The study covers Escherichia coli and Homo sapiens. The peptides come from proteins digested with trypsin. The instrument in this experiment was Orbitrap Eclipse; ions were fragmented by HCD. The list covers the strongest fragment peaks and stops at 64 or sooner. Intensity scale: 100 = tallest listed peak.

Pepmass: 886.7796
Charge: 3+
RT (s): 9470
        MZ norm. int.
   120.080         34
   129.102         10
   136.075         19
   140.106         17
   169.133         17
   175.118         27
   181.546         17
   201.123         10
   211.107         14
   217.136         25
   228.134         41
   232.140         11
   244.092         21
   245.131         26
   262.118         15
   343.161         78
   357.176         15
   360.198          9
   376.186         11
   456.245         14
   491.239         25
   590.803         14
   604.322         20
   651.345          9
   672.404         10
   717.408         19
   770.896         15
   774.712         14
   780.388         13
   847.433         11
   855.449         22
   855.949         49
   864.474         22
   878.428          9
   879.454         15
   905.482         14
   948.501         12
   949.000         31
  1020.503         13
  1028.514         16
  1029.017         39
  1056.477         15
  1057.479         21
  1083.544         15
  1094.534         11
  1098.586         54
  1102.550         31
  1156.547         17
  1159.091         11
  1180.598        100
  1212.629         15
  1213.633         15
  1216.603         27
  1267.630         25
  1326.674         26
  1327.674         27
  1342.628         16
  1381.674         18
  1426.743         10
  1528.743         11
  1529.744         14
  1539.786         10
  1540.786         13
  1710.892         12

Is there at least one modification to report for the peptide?
Reportable modification: yes; carbamidomethylation on C6.

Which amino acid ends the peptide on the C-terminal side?
R (arginine).

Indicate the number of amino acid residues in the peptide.
Residues: 23.

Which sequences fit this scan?
VQDLFC[Carbamidomethyl]SVGLNVNNPHFLIMQGR
How sure: very strong

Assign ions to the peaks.
- 343.161: b3
- 1098.586: y9
- 228.134: b2
- 120.080: imm F
- 1327.674: y11 isotope
- 175.118: y1
- 1326.674: y11
- 491.239: y4
- 855.449: y15^2+
- 864.474: y7
- 604.322: y5
- 717.408: y6
- 1028.514: y18^2+
- 1212.629: y10
- 1213.633: y10 isotope
- 357.176: internal QDL
- 211.107: b2-NH3
- 456.245: b4
- 1540.786: y13 isotope
- 948.501: y17^2+
- 232.140: y2
- 376.186: internal DLF
- 1539.786: y13
- 360.198: y3
Another precursor seems to contribute: LMFNSPGFVEYVVDR, 2+, precursor 886.94. Ions: b2 245.131, y5 651.345, y6 780.388, y7 879.454, y9 1083.544, y10 1180.598, y11 1267.630, y12 1381.674, y13 1528.743